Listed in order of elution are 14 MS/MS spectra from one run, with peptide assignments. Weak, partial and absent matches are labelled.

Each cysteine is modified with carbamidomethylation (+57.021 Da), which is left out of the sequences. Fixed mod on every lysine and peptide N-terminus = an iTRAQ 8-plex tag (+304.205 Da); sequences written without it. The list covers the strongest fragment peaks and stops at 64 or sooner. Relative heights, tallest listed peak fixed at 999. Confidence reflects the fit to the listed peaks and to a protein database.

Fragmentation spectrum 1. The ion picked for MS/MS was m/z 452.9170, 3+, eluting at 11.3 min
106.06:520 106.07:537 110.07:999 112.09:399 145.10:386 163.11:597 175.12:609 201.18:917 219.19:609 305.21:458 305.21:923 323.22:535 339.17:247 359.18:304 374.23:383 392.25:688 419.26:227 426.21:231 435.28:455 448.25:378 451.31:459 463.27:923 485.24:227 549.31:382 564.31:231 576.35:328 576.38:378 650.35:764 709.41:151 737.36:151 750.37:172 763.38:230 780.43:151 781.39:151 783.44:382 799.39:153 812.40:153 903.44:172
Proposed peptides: {"SAIMTTATTR": 0.99}
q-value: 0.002
Interpreted peaks:
175.12 y1
448.25 y4
549.31 y5
650.35 y6
781.39 y7
392.25 b1
463.27 b2
763.38 y7-H2O
112.09 imm. R-NH3

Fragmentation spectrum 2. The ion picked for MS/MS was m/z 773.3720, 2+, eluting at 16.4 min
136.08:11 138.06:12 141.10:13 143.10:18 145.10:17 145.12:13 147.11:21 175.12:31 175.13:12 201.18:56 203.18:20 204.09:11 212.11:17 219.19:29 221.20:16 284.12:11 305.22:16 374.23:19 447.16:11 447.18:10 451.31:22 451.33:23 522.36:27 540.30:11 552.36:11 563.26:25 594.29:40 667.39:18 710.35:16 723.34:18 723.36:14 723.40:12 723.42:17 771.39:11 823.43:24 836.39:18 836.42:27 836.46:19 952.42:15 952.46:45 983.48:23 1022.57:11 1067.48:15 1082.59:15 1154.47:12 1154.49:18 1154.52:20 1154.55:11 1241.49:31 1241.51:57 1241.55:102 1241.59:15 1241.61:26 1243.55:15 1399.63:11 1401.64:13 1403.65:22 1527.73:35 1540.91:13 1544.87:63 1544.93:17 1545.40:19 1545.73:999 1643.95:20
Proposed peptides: {"SSDEIFVCER": 0.90}
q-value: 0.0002
Interpreted peaks:
175.12 y1
563.26 y4
823.43 y6
952.46 y7
1067.48 y8
1154.52 y9
594.29 b3
723.34 b4
836.42 b5
983.48 b6
447.16 y3-NH3

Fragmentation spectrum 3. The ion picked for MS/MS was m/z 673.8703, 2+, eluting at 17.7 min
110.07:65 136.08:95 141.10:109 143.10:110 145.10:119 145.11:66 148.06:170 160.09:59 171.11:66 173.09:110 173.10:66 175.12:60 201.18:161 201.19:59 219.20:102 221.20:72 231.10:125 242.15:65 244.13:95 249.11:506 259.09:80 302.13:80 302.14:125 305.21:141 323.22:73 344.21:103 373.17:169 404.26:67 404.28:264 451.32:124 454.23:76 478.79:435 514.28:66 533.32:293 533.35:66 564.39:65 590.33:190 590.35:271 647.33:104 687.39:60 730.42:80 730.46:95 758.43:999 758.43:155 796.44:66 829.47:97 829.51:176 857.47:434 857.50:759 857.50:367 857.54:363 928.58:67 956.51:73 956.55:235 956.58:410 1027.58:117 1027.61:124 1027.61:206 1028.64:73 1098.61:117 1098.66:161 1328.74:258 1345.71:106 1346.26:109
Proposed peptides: {"VEGPAVVAATE": 0.99}
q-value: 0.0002; Protein: DUF3700 domain-containing protein (Ahy_B04g069402, A0A444ZCH6); Position in protein: 226-236
Interpreted peaks:
148.06 y1
249.11 y2
404.28 b1
533.32 b2
590.35 b3
687.39 b4
758.43 b5
857.50 b6
956.58 b7
1027.61 b8
1098.66 b9
231.10 y2-H2O
302.13 y3-H2O
373.17 y4-H2O
829.51 a6
928.58 a7
242.15 internal-VAA
244.13 internal-AAT
305.21 tag ion

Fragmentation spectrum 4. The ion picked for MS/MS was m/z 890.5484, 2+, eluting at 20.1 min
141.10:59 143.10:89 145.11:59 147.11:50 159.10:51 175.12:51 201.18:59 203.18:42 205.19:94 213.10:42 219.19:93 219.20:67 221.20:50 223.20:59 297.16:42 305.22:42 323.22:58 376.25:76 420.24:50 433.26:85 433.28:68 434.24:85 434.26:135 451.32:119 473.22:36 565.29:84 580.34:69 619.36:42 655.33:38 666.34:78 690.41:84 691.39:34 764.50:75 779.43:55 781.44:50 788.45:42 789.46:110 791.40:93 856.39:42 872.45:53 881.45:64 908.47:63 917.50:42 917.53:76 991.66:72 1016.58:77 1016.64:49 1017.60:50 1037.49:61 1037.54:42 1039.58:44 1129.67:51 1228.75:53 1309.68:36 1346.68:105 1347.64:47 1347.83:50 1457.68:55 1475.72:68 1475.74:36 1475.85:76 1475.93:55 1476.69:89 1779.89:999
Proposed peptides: {"QSVAVGAVIVTK": 0.90}
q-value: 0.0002; Protein: Signal recognition particle 54 kDa protein (Ahy_B05g074560, A0A444YZJ2); Position in protein: 238-249
Interpreted peaks:
451.32 y1
991.66 y7
1347.83 y11
619.36 b3
690.41 b4
789.46 b5
917.53 b7
1129.67 b9
1228.75 b10

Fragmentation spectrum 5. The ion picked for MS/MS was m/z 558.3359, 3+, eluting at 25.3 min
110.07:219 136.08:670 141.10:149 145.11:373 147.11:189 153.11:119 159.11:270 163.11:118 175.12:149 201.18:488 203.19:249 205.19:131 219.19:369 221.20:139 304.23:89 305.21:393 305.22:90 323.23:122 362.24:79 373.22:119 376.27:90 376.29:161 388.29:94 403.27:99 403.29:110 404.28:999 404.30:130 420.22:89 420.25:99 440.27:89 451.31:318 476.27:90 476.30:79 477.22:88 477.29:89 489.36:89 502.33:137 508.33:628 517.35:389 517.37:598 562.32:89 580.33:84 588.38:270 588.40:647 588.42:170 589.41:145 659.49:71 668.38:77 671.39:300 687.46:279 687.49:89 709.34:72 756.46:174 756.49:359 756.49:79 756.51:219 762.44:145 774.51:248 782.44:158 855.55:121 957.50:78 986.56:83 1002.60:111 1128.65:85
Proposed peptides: {"VLAVSVEYGK": 0.99}
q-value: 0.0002; Protein: Alpha/beta hydrolase fold-3 domain-containing protein (Ahy_B10g103163, A0A444X3C5); Position in protein: 108-117
Interpreted peaks:
451.31 y1
508.33 y2
671.39 y3
986.56 y6
404.28 b1
517.37 b2
588.40 b3
687.46 b4
774.51 b5
1002.60 b7
782.44 y4-H2O
756.49 b5-H2O
855.55 b6-H2O
376.29 a1
489.36 a2
136.08 imm. Y
305.21 tag ion

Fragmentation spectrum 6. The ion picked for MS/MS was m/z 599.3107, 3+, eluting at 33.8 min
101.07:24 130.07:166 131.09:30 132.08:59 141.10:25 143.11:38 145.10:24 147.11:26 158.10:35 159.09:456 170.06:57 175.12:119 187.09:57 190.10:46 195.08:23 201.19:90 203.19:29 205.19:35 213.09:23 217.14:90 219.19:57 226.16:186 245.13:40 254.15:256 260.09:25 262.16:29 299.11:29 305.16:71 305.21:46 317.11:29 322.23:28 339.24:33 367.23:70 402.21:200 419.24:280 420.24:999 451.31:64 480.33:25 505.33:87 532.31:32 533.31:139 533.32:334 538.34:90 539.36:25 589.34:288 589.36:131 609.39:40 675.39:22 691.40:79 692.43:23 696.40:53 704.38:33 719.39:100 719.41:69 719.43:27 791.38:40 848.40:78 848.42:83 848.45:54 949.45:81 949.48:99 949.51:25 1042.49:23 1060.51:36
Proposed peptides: {"DLWQTGSDGIPFR": 0.99}
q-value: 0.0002
Interpreted peaks:
175.12 y1
419.24 y3
532.31 y4
589.34 y5
704.38 y6
848.42 y8
949.48 y9
420.24 b1
533.32 b2
719.41 b3
158.10 y1-NH3
305.16 y2-NH3
402.21 y3-NH3
1060.51 y10-NH3
505.33 a2
691.40 a3
245.13 internal-PF
260.09 internal-GSD
317.11 internal-GSDG
159.09 imm. W
305.21 tag ion

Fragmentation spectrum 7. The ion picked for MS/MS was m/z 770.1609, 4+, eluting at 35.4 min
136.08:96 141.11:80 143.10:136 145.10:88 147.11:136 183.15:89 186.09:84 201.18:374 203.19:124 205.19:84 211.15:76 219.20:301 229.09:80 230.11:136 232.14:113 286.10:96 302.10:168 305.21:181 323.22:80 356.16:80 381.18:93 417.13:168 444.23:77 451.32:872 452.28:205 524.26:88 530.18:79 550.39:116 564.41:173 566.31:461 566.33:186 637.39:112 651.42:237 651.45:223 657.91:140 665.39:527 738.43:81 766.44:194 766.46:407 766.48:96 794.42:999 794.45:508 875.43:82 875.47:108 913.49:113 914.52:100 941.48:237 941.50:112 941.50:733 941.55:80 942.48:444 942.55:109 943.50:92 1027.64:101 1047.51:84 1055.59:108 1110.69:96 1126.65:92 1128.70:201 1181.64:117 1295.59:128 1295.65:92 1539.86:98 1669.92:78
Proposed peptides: {"LRPGVVTTVSPGSNITFGDTHLAMFR": 0.70}
Interpreted peaks:
524.26 y4
875.47 y7
1047.51 y9
1027.64 b7
1128.70 b8
657.91 b10++
1669.92 b14
942.55 b16++
1110.69 b8-H2O

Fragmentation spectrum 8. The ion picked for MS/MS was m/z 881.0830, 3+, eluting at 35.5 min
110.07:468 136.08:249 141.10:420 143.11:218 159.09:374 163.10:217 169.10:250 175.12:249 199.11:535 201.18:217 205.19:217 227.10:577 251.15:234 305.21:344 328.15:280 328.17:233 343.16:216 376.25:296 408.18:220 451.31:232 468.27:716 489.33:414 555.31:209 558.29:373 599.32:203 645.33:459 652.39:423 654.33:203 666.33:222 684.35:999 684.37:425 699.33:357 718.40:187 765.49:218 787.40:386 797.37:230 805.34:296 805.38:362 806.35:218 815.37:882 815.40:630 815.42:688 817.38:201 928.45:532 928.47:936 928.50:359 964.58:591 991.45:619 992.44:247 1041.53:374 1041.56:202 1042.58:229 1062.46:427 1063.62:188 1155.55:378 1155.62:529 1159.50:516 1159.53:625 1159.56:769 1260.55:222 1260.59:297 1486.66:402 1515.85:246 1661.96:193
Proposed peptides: {"YSEMIINPETPAWCSPTGQR": 0.99}
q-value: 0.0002
Interpreted peaks:
558.29 y5
645.33 y6
991.45 y8
1062.46 y9
1159.53 y10
1260.59 y11
1486.66 y13
468.27 b1
555.31 b2
684.35 b3
815.40 b4
928.47 b5
1041.56 b6
1155.62 b7
666.33 b3-H2O
797.37 b4-H2O
328.15 internal-PET
343.16 internal-SPTG
136.08 imm. Y
159.09 imm. W
305.21 tag ion

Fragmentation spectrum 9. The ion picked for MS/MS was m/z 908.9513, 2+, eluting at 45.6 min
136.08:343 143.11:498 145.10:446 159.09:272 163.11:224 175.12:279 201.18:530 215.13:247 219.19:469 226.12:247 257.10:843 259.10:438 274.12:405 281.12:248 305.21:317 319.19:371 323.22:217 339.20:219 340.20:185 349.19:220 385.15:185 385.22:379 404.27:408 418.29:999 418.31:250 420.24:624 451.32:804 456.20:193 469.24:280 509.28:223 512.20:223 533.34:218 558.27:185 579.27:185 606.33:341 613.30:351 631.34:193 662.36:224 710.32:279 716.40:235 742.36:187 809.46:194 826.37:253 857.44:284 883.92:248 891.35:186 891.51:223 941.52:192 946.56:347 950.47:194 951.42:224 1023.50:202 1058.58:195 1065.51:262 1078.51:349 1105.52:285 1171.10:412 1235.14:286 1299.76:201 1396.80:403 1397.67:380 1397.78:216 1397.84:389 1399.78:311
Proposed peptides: {"DIENLWEFYQR": 0.90}
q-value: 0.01
Interpreted peaks:
742.36 y5
1397.67 y10
420.24 b1
662.36 b3
456.20 y6-NH3++
1023.50 y7-H2O
136.08 imm. Y
159.09 imm. W
305.21 tag ion

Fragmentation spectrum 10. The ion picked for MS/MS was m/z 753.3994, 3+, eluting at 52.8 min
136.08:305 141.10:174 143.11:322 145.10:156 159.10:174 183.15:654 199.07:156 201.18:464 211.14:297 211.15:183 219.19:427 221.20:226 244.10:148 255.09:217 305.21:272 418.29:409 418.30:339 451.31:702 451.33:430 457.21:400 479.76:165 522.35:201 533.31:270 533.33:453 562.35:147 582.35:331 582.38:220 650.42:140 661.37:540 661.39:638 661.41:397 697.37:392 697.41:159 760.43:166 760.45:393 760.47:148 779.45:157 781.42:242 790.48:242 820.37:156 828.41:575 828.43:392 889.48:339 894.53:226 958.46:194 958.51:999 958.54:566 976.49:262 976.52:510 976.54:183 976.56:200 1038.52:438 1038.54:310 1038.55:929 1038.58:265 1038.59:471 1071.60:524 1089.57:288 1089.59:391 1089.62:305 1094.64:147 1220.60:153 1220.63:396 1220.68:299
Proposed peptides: {"IDQVESLMPIMDMK": 0.99}
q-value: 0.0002; Protein: Splicing factor 3B subunit (Ahy_A09g041801, A0A445BDU9); Position in protein: 396-409
Interpreted peaks:
451.33 y1
828.43 y4
1038.55 y6
418.30 b1
533.33 b2
661.39 b3
760.45 b4
889.48 b5
976.52 b6
1089.59 b7
1220.63 b8
958.51 b6-H2O
1071.60 b7-H2O
457.21 internal-PIMD
305.21 tag ion

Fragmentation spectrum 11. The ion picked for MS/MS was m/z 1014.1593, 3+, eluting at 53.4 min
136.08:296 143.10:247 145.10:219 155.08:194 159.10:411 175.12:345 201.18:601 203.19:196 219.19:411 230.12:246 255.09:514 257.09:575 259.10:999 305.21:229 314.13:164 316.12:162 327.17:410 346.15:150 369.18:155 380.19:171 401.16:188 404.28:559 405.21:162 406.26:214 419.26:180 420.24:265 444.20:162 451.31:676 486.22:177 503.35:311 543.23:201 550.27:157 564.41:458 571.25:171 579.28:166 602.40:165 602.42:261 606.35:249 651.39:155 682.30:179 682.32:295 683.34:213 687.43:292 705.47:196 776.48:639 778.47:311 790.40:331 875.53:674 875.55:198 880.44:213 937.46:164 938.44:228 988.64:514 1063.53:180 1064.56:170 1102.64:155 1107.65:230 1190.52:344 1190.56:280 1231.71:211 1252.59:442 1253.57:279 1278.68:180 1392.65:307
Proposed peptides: {"DFDPTGWELALVTTPSTDISSVNDR": 0.90}
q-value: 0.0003; Protein: ENTH domain-containing protein (Ahy_B03g061920, A0A444ZSD6); Position in protein: 423-447
Interpreted peaks:
175.12 y1
790.40 y7
1190.56 y11
1392.65 y13
420.24 b1
880.44 b5
937.46 b6
1252.59 b8
305.21 tag ion

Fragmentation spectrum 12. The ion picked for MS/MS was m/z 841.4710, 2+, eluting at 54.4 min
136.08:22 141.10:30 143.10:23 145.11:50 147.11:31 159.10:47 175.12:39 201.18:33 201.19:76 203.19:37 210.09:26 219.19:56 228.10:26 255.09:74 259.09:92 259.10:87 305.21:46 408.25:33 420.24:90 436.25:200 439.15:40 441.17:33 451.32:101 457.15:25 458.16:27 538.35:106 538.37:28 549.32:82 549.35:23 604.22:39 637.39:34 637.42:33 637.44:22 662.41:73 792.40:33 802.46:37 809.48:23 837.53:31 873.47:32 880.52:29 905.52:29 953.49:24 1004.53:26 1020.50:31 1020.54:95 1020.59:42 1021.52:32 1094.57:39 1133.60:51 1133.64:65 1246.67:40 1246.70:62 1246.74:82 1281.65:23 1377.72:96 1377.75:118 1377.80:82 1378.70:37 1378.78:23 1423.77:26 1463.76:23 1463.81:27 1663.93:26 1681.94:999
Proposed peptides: {"MILFATGLENIR": 0.90}
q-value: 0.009
Interpreted peaks:
873.47 y8
1020.54 y9
1133.64 y10
1246.70 y11
436.25 b1
549.35 b2
662.41 b3
809.48 b4
880.52 b5
1020.59 b7-H2O
1377.72 b10-NH3
408.25 a1
305.21 tag ion

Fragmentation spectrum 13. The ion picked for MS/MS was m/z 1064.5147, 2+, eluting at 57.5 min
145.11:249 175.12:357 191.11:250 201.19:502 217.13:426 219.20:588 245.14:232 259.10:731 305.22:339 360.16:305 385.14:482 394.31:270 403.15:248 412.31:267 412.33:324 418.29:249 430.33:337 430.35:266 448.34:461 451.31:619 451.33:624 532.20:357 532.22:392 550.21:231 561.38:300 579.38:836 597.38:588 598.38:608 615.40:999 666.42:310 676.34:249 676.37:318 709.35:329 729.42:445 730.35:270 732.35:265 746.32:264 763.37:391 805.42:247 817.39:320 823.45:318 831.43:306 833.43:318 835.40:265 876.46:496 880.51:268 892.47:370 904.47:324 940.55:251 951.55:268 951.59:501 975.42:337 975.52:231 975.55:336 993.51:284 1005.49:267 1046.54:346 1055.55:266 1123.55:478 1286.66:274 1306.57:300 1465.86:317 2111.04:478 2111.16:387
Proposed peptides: {"TSSEIWDTLDQMLER": 0.90}
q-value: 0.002
Interpreted peaks:
676.34 y5
1005.49 y8
709.35 b4
1123.55 b7

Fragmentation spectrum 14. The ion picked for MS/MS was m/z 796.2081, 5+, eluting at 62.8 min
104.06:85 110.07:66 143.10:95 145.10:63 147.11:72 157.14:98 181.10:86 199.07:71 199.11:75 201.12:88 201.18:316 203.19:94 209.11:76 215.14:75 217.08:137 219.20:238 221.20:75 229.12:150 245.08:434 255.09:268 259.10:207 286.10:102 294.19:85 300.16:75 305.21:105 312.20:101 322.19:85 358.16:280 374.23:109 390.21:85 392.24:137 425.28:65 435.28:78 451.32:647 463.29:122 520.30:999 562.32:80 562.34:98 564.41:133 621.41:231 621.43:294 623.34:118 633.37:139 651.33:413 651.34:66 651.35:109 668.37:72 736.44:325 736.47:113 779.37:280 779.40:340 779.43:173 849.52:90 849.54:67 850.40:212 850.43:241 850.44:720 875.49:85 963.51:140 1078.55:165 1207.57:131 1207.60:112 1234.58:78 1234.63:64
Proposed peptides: {"SAGMQAIDEIVPTLLHALEDDETSDTALDGLK": 0.90}
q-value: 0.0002
Interpreted peaks:
451.32 y1
564.41 y2
621.43 y3
736.44 y4
849.54 y5
425.28 y5++
392.24 b1
463.29 b2
520.30 b3
651.34 b4
779.40 b5
850.44 b6
963.51 b7
1078.55 b8
1207.60 b9
435.28 a2
322.19 internal-LHA
358.16 internal-IDE
633.37 internal-PTLLHA
305.21 tag ion

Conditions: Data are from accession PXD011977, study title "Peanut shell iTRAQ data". The sample under study is from Arachis hypogaea. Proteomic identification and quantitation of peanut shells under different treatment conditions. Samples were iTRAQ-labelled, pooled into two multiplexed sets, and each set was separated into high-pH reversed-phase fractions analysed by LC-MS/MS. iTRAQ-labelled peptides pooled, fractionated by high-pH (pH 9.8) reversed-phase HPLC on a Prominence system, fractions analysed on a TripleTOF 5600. Conditions of this sample: run type: fraction series; material: shell; extract: high-pH reversed-phase peptide fraction; itraq channels: mixed treatment conditions. Enzyme used for proteolysis: trypsin. MS instrument: TripleTOF 5600.